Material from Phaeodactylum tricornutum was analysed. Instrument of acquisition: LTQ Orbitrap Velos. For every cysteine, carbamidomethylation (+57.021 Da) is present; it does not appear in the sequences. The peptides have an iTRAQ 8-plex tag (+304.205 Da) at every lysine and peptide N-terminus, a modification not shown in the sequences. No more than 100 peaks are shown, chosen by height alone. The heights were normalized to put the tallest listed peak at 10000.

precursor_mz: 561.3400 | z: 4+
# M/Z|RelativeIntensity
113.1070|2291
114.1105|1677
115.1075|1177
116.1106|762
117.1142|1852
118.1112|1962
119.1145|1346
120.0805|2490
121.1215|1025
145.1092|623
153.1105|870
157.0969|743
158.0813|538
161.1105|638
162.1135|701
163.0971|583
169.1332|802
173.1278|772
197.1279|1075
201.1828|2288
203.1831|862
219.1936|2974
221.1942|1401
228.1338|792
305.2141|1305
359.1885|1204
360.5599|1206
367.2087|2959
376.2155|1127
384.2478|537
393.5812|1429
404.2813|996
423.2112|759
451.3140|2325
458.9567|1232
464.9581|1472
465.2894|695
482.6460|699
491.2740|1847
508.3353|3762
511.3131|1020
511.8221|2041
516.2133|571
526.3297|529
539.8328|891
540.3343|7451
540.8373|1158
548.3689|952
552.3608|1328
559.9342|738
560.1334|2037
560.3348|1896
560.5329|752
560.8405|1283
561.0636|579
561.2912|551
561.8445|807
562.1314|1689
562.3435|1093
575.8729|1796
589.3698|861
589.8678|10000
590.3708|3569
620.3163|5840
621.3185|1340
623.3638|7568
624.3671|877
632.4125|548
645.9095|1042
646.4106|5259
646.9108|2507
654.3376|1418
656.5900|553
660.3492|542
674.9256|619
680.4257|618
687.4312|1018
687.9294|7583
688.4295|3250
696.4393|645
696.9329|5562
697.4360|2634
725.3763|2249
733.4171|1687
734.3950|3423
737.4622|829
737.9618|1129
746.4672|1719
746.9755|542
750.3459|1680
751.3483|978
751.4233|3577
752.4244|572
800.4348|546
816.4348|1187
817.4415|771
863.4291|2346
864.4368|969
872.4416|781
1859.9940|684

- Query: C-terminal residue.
  K (lysine).

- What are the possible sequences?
  VGKEGVITVQDGK
Estimated probability: 99%

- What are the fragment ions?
  451.31: y1, 508.34: y2, 623.36: y3, 751.42: y4, 376.22: y4²⁺, 404.28: b1, 511.82: b4²⁺, 540.33: b5²⁺, 589.87: b6²⁺, 646.41: b7²⁺, 696.93: b8²⁺, 746.47: b9²⁺, 733.42: y4-H2O, 734.40: y4-NH3, 367.21: y4-H2O²⁺, 687.93: b8-H2O²⁺, 737.46: b9-H2O²⁺, 737.96: b9-NH3²⁺, 157.10: int(GV), 228.13: int(VQ), 562.34: int(KE), 305.21: whole tag, 113.11: tag reporter, 114.11: tag reporter, 115.11: tag reporter, 116.11: tag reporter, 117.11: tag reporter, 118.11: tag reporter, 119.11: tag reporter, 121.12: tag reporter, 540.84: b5²⁺ iso1, 590.37: b6²⁺ iso1, 624.37: y3 iso1, 646.91: b7²⁺ iso1, 688.43: b8-H2O²⁺ iso1, 697.44: b8²⁺ iso1, 746.98: b9²⁺ iso1, 752.42: y4 iso1

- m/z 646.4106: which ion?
  m/z 646.4106: b7²⁺, the first 7 residues (VGKEGVI), charge 2+.

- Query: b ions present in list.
  b1, b4, b5, b6, b7, b8 and b9.

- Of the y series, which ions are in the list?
  y1, y2, y3 and y4.

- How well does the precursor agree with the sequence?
  Theory gives m/z 561.3438; the error is then -6.8 ppm.